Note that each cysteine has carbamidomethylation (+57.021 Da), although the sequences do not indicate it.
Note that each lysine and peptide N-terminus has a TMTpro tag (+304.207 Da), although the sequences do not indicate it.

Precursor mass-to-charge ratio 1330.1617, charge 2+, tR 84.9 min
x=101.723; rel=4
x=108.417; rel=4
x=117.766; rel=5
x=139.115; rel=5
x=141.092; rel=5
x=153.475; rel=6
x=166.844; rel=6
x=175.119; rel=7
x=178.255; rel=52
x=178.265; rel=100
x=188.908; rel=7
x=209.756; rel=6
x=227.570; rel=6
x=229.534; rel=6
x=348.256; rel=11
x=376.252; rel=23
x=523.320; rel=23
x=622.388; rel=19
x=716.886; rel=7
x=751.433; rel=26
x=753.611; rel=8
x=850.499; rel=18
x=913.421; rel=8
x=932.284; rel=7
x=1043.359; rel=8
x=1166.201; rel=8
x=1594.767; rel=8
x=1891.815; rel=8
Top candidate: AFVEVNEEGTEAAAATAGMMTVR (90%)
PTMs: only the fixed ones
Formula: C106[13C]7H184N28[15N]2O39S2
Precursor mass error: +5.1 ppm
Bonds covered: 6 of 22
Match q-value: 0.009
Observed mass: 2658.309 Da
Ion assignments:
x=101.723; rel=4; label=?
x=108.417; rel=4; label=?
x=117.766; rel=5; label=?
x=139.115; rel=5; label=?
x=141.092; rel=5; label=?
x=153.475; rel=6; label=?
x=166.844; rel=6; label=?
x=175.119; rel=7; label=y(1)
x=178.255; rel=52; label=?
x=178.265; rel=100; label=?
x=188.908; rel=7; label=?
x=209.756; rel=6; label=?
x=227.570; rel=6; label=?
x=229.534; rel=6; label=?
x=348.256; rel=11; label=a(1)
x=376.252; rel=23; label=b(1)
x=523.320; rel=23; label=b(2)
x=622.388; rel=19; label=b(3)
x=716.886; rel=7; label=?
x=751.433; rel=26; label=b(4)
x=753.611; rel=8; label=?
x=850.499; rel=18; label=b(5)
x=913.421; rel=8; label=?
x=932.284; rel=7; label=?
x=1043.359; rel=8; label=?
x=1166.201; rel=8; label=?
x=1594.767; rel=8; label=?
x=1891.815; rel=8; label=?

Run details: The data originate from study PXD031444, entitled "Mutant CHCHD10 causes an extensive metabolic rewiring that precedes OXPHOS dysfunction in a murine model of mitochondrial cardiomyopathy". Sample species: Mus musculus. Sample conditions: material: heart. enzyme=trypsin. Instrument: Orbitrap Fusion Lumos, HCD.